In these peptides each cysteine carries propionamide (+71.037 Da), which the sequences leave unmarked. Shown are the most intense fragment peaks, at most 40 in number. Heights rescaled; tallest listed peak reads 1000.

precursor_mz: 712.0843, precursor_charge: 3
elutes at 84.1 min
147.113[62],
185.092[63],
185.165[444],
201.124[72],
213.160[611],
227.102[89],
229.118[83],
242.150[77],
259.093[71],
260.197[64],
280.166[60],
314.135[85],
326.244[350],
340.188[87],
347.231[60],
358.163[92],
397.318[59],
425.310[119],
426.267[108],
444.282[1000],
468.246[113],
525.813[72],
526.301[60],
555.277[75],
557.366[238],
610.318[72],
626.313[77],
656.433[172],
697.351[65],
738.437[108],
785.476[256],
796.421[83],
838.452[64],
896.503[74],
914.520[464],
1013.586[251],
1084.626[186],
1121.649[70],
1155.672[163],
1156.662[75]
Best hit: VLLVSPELQAAVEEVLPSLK
P(correct): 99%
Formula: C98H168N22O30 | Monoisotopic mass: 2133.2297 Da | Matched intensity: 90% | Bonds covered: 15 of 19 | Taxon: Bos taurus | Order taken from the database: V1-L2, S5-E7, L8-Q9
Identified fragments:
147.113[62] "y1",
185.092[63] "SP internal",
185.165[444] "a2",
201.124[72] "SL internal",
213.160[611] "b2",
227.102[89] "PE internal",
229.118[83] "VE internal",
242.150[77] "LQ internal",
259.093[71] "EE internal",
260.197[64] "y2",
280.166[60] "n/a",
314.135[85] "SPE internal",
326.244[350] "b3",
340.188[87] "PEL internal",
347.231[60] "y3",
358.163[92] "VEE internal",
397.318[59] "a4",
425.310[119] "b4",
426.267[108] "y4-H2O",
444.282[1000] "y4",
468.246[113] "PELQ internal",
525.813[72] "n/a",
526.301[60] "n/a",
555.277[75] "n/a",
557.366[238] "y5",
610.318[72] "PELQAA internal",
626.313[77] "n/a",
656.433[172] "y6",
697.351[65] "n/a",
738.437[108] "b7",
785.476[256] "y7",
796.421[83] "n/a",
838.452[64] "n/a",
896.503[74] "y8-H2O",
914.520[464] "y8",
1013.586[251] "y9",
1084.626[186] "y10",
1121.649[70] "b11",
1155.672[163] "y11",
1156.662[75] "n/a"

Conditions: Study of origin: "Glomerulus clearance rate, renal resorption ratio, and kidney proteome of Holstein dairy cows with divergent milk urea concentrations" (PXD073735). Taxon: Bos taurus. Digestion was done with trypsin. Spectrometer: Q Exactive HF.